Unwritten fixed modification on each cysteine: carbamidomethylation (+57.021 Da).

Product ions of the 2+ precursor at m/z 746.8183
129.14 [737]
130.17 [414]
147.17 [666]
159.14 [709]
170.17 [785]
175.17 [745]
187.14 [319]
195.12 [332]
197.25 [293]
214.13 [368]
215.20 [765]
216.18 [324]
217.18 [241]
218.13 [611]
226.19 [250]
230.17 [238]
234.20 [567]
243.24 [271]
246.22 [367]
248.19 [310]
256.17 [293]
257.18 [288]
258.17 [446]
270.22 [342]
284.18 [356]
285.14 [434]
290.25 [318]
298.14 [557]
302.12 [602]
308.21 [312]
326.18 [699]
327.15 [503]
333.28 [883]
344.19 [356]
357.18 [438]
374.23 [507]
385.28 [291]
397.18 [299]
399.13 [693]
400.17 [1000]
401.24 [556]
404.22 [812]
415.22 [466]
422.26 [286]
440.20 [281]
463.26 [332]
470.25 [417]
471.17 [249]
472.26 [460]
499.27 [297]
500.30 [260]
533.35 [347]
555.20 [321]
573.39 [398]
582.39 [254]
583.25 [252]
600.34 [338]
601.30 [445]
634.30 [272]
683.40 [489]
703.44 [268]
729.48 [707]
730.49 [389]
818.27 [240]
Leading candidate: NMQWDHCTSVSK
ID confidence: confident, 99%
Modified residues: only the fixed ones
Chemical formula: C61H93N19O21S2
Precursor error: -1.0 ppm
Intensity explained: 19%
Protein: Serine-protein kinase ATM (ATM, Q13315)
Species: Homo sapiens
Precursor neutral mass: 1491.622 Da
Order not fixed by the main ion series: N1-M2, W4-D5, H6-S9
Marked peaks: 129.14 [y1-H2O], 147.17 [y1], 159.14 [immonium W], 218.13 [a2], 234.20 [y2], 246.22 [b2], 333.28 [y3], 374.23 [b3], 818.27 [y7]

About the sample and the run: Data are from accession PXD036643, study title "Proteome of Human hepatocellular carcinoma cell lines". Sample origin: Homo sapiens. Sample details: run type: fraction series; strain: HCCLM3; material: cultured cells; health: hepatocellular carcinoma; medium: DMEM with 10% fetal bovine serum; extract: whole-cell lysate tryptic peptides, high-pH reversed-phase fractionated; fraction: 3. Proteolytic enzyme: trypsin. Instrument and fragmentation method: Q Exactive HF, HCD. Expect fragment mass errors of up to 0.5 m/z.